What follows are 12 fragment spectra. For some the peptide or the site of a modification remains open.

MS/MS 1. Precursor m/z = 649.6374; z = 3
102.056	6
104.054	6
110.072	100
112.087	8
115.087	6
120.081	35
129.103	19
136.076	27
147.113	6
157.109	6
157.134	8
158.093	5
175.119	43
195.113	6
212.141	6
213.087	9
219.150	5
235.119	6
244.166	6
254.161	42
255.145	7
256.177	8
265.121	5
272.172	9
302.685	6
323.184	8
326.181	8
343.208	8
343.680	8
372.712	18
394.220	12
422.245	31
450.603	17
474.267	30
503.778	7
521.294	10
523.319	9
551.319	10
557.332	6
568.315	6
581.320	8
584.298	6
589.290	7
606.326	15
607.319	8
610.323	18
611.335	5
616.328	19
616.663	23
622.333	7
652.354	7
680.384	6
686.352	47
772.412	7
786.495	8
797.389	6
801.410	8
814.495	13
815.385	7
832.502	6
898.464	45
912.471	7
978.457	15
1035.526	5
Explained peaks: imm(E) (102.056); imm(R-NH3) (112.087); b2-NH3^2 (120.081); imm(Y) (136.076); y1-H2O (157.109); y1-NH3 (158.093); y1 (175.119); b2 (256.177); y6^2 (343.680); y4 (474.267); b5-H3PO4 (568.315); y5 (589.290); y6 (686.352); b7-H3PO4 (772.412); y7-H2O (797.389); y7 (815.385); y8 (978.457)
Leading candidate: RVS[+79.9663]KDGFVYEPDGLER
Reliability: probable, 85%
Other contenders: RVSKDGFVY[+79.9663]EPDGLER - outside chance, 10%
The site of the modification is ambiguous.

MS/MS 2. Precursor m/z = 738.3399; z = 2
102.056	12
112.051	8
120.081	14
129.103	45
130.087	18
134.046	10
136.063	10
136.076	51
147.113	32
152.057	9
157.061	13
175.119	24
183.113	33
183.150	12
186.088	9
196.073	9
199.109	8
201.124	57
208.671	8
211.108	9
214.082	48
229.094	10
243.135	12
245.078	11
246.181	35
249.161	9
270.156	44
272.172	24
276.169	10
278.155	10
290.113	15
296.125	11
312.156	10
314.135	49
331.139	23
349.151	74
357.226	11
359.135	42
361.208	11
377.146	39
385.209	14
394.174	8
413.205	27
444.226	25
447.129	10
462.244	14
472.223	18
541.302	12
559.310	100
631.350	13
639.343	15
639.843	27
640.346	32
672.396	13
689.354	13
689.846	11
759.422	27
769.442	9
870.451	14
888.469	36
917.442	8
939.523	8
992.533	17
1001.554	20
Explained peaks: imm(E) (102.056); y1-H2O (129.103); y1-NH3 (130.087); imm(Y) (136.076); y1 (147.113); b2-H3PO4 (157.061); b3-H3PO4 (214.082); y2 (246.181); internal PTD-H2O (296.125); internal PTD (314.135); y3 (361.208); b4-H3PO4 (377.146); internal PTDV (413.205); y5-H2O (541.302); y5 (559.310); y6 (672.396); prec-H3PO4^2 (689.354); y7 (759.422); y8-H2O (870.451); y8 (888.469); y9 (1001.554)
Leading candidate: SS[+79.9663]GYIESLPTDVK
Reliability: uncertain, 60%
Other contenders: S[+79.9663]SGYIESLPTDVK - outside chance, 35%
The site of the modification is ambiguous.

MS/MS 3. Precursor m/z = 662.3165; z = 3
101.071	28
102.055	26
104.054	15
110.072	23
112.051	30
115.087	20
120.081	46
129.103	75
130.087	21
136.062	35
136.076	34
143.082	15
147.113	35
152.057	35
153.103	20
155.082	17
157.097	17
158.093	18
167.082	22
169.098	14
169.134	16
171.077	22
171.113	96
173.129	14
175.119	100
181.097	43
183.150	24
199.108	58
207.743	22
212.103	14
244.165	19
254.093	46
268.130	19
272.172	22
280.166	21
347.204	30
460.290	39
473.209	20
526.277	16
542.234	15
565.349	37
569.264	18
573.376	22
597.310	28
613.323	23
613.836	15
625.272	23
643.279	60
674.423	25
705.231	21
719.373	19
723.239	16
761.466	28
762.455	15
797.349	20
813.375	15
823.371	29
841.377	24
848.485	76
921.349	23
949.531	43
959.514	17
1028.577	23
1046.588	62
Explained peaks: y1-NH3 (158.093); y1 (175.119); y3 (347.204); y4 (460.290); b4 (473.209); b5-H3PO4 (542.234); y5 (573.376); y12-H2O^2 (613.836); b6-H3PO4 (643.279); y6 (674.423); b6-H2O (723.239); y7 (761.466); b8-H3PO4 (841.377); y8 (848.485); b8-H2O (921.349); y9 (949.531); y10-H2O (1028.577); y10 (1046.588)
Leading candidate: NRSDS[+79.9663]TPTPTSSTLLATR
Reliability: uncertain, 60%
Other contenders: NRSDST[+79.9663]PTPTSSTLLATR - outside chance, 30%; NRS[+79.9663]DSTPTPTSSTLLATR - outside chance, 5%
The site of the modification is ambiguous.

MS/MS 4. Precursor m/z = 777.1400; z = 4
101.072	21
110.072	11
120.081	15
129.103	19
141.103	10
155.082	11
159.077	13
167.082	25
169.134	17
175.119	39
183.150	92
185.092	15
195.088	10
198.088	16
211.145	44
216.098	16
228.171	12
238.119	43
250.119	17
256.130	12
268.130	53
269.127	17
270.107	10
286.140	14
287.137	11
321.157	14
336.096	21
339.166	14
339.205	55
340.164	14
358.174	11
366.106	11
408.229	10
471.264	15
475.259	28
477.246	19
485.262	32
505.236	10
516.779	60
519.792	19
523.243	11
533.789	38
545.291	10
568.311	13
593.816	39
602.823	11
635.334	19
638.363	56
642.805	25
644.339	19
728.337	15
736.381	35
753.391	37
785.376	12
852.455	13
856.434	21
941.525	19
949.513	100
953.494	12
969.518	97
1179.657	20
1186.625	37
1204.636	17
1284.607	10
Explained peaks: imm(Q) (101.072); imm(H) (110.072); imm(F) (120.081); b3-H2O^2 (141.103); internal PG (155.082); internal SA (159.077); internal PS-H2O (167.082); y1 (175.119); internal LP-CO (183.150); internal PS (185.092); internal GH (195.088); internal QS-H2O (198.088); internal LP (211.145); internal QS (216.098); internal APS-H2O (238.119); internal APS (256.130); internal PST-H2O (268.130); internal QSA-H2O (269.127); internal PST (286.140); internal QSA (287.137); internal PGT[+79.9663] (336.096); internal PIQ (339.205); internal QSAA (358.174); y8^2 (475.259); b9^2 (485.262); y9-H3PO4^2 (516.779); b10^2 (533.789); b16^3 (545.291); internal PIQSAA (568.311); y11-H3PO4^2 (593.816); y5 (638.363); y11^2 (642.805); y12-H3PO4^2 (644.339); y13-NH3^2 (728.337); y14-H3PO4^2 (736.381); y6 (753.391); y14^2 (785.376); y7 (852.455); b8 (856.434); a9 (941.525); y8 (949.513); b9 (969.518); b11 (1179.657); y11-H3PO4 (1186.625); y11 (1284.607)
Leading candidate: KLGHSEFGLPIQSAAPSTPGT[+79.9663]PVDSTFKR
Reliability: secure, 99%
Other contenders: n/a

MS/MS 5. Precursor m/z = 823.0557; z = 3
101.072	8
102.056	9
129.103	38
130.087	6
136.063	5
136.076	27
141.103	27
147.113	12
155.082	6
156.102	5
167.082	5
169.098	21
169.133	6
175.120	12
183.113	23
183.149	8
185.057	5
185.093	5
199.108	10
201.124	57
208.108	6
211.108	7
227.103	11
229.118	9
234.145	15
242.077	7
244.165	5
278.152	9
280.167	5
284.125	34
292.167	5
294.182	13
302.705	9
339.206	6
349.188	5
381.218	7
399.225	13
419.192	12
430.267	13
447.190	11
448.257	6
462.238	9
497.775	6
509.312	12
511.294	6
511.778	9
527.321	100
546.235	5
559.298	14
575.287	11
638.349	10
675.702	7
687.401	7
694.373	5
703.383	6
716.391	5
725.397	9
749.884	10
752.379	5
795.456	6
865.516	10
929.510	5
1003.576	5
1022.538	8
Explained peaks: imm(Q) (101.072); a1 (102.056); y1-H2O (129.103); y1-NH3 (130.087); imm(Y) (136.076); y1 (147.113); a2 (201.124); b2-H2O (211.108); b2 (229.118); y2 (234.145); internal PAD (284.125); internal PPV (294.182); internal PIQ (339.206); y4 (430.267); internal PADY (447.190); y5-H2O (509.312); y5 (527.321); internal PADYK (575.287); y6-NH3 (638.349); y8 (865.516)
Leading candidate: EVPADYKPPTAVS[+79.9663]S[+79.9663]PIQPPVSK
Reliability: uncertain, 45%
Other contenders: EVPADYKPPT[+79.9663]AVSS[+79.9663]PIQPPVSK - outside chance, 25%; EVPADYKPPT[+79.9663]AVS[+79.9663]SPIQPPVSK - outside chance, 10%; EVPADY[+79.9663]KPPTAVSS[+79.9663]PIQPPVSK - outside chance, 5%
The site of the modification is ambiguous.

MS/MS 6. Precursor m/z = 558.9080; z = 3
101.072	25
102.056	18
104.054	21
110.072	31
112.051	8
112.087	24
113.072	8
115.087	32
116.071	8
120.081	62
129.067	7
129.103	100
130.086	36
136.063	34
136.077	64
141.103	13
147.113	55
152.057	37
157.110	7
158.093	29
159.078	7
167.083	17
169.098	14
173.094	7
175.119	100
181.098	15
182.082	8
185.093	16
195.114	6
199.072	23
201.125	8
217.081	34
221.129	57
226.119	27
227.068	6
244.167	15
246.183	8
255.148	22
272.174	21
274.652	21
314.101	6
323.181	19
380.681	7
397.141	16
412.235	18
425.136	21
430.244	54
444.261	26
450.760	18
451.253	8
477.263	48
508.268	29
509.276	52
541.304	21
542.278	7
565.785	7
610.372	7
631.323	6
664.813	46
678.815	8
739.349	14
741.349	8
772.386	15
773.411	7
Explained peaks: imm(Q) (101.072); imm(E) (102.056); imm(R-NH3) (112.087); imm(F) (120.081); y1-H2O (157.110); y1-NH3 (158.093); y1 (175.119); a2 (221.129); y7^2 (450.760); y8^2 (508.268); y9^2 (565.785); y5 (631.323); y11-H3PO4^2 (664.813)
Leading candidate: TFS[+79.9663]EDDRIQAQER
Reliability: probable, 95%
Other contenders: n/a

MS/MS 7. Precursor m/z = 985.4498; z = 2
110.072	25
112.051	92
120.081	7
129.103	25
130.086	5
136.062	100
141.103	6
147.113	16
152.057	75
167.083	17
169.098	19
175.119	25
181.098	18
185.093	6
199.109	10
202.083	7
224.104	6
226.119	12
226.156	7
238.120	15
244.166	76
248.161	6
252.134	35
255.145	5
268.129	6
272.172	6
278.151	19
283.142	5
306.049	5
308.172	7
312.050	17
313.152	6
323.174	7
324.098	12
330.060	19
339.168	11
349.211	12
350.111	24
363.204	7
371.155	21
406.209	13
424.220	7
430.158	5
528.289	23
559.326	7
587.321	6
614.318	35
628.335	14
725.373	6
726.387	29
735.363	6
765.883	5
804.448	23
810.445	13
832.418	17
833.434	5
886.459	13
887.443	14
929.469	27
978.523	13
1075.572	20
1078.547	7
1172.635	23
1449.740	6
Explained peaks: y1-H2O (129.103); y1-NH3 (130.086); y1 (147.113); y2-H2O (226.156); y2 (244.166); b5-H3PO4 (430.158); y6 (614.318); y13-H2O^2 (628.335); y8 (810.445); y10 (978.523); y11 (1075.572); y12 (1172.635)
Leading candidate: S[+79.9663]DSSAPATPPPAPVPSADPK with an M+1 precursor
Reliability: probable, 90%
Other contenders: n/a

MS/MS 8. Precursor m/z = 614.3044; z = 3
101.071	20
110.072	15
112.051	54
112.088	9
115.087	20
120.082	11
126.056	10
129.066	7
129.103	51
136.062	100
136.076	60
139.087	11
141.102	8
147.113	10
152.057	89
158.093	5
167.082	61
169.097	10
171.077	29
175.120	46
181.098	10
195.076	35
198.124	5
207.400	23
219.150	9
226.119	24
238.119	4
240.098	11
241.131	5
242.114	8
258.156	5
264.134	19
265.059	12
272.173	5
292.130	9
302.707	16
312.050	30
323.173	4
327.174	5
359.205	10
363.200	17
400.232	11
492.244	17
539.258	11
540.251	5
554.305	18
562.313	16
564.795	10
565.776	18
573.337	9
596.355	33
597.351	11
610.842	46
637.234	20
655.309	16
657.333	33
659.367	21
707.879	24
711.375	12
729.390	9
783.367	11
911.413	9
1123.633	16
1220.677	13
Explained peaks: imm(Q) (101.071); imm(R-NH3) (112.088); y1-NH3 (158.093); b2-H3PO4 (171.077); y1 (175.120); b3-H3PO4 (242.114); y3 (400.232); y11^2 (562.313); y5 (596.355); y12^2 (610.842); y13^2 (659.367); y11 (1123.633); y12 (1220.677)
Leading candidate: S[+79.9663]TAPSPPPSAGSKPVPQR
Reliability: uncertain, 40%
Other contenders: ST[+79.9663]APSPPPSAGSKPVPQR - outside chance, 25%; STAPS[+79.9663]PPPSAGSKPVPQR - outside chance, 20%
The site of the modification is ambiguous.

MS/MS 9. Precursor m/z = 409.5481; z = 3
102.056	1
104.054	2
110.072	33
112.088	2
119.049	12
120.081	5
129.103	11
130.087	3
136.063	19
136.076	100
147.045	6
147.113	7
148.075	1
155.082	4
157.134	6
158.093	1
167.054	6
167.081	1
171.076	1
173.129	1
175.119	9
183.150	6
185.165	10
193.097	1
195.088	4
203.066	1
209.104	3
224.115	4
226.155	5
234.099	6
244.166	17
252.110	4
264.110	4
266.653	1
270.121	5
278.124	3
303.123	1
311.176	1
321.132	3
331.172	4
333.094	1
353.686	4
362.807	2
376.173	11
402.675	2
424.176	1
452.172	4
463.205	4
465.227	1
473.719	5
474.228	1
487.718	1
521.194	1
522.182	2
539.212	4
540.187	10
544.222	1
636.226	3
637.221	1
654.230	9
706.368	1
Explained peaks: imm(H) (110.072); y1-H2O (129.103); y1-NH3 (130.087); y1 (147.113); a2 (185.165); y2-H2O (226.155); y2 (244.166); y6-H3PO4^2 (353.686); y6^2 (402.675); y6-H3PO4 (706.368)
Leading candidate: VLPIHNQT[+79.9663]PK
Reliability: probable, 90%
Other contenders: n/a

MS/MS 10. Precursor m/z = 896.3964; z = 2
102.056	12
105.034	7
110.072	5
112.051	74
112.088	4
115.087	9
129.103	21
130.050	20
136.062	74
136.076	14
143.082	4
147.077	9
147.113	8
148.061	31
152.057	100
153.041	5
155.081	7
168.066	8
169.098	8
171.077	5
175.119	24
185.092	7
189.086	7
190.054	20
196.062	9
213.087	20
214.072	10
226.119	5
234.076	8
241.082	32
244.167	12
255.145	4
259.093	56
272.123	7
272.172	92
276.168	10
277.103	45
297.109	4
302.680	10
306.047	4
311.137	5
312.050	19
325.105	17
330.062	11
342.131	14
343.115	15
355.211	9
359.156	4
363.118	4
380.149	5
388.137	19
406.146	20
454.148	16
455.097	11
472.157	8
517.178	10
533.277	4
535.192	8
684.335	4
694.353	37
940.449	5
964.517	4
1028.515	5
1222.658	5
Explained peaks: y1-H2O (129.103); y1 (147.113); b2-H2O (171.077); b2 (189.086); y2 (244.167); b3-H2O (272.123); b4-H2O (359.156); y5 (533.277); y12-H3PO4 (1028.515)
Leading candidate: TSTSSTTAS[+79.9663]AAAAAAM[+15.9949]APK
Reliability: favoured, 65%
Other contenders: TSTSSTT[+79.9663]ASAAAAAAM[+15.9949]APK - outside chance, 10%; TSTSST[+79.9663]TASAAAAAAM[+15.9949]APK - outside chance, 5%
The site of the modification is ambiguous.

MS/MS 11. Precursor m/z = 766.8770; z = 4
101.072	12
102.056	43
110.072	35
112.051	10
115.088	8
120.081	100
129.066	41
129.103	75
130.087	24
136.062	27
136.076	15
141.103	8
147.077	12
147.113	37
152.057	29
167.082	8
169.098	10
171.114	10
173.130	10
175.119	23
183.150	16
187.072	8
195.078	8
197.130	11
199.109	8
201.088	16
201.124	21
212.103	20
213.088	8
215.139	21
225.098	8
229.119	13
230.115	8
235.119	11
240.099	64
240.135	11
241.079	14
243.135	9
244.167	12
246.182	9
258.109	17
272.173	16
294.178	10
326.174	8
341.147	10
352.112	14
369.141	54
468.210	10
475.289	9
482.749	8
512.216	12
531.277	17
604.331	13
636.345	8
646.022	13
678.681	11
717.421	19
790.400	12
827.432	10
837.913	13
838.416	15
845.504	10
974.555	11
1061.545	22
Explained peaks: imm(Q) (101.072); a1 (102.056); imm(H) (110.072); y1-H2O (129.103); y1-NH3 (130.087); y1 (147.113); a2 (230.115); b2-H2O (240.099); y2 (246.182); b2 (258.109); b3-H2O (369.141); y4 (475.289); y5 (604.331); y11-H3PO4^2 (636.345); y6 (717.421); y7 (845.504); y8 (974.555)
Leading candidate: EQEITSLSHKNSVLES[+79.9663]EVEKLETQVK
Reliability: uncertain, 60%
Other contenders: EQEITS[+79.9663]LSHKNSVLESEVEKLETQVK - outside chance, 10%; EQEIT[+79.9663]SLSHKNSVLESEVEKLETQVK - outside chance, 5%; EQEITSLSHKNS[+79.9663]VLESEVEKLETQVK - outside chance, 5%
The site of the modification is ambiguous.

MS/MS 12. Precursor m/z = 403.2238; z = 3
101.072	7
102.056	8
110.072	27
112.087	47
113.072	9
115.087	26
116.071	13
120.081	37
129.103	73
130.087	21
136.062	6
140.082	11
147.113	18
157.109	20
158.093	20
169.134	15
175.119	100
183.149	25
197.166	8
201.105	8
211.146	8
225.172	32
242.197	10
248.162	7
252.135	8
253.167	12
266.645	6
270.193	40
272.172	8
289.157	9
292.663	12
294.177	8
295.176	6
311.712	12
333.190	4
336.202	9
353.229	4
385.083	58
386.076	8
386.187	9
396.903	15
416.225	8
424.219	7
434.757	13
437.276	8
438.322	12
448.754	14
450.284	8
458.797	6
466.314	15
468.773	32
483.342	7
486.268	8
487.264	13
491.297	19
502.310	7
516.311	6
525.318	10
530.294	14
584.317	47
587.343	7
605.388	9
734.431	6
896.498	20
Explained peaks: imm(Q) (101.072); imm(R-NH3) (112.087); y2-NH3^2 (116.071); y1-H2O (129.103); y1-NH3 (130.087); y1 (147.113); y2 (248.162); y8-H3PO4^2 (434.757); y9-H3PO4^2 (491.297); y5 (530.294)
Leading candidate: KLS[+79.9663]LRPGQTK
Reliability: probable, 90%
Other contenders: n/a

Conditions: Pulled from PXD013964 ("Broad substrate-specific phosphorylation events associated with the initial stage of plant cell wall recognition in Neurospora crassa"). The specimen is from Neurospora crassa. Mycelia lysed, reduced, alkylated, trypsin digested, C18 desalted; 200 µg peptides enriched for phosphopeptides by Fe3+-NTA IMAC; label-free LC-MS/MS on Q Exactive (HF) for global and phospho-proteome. The proteins underwent trypsin digestion.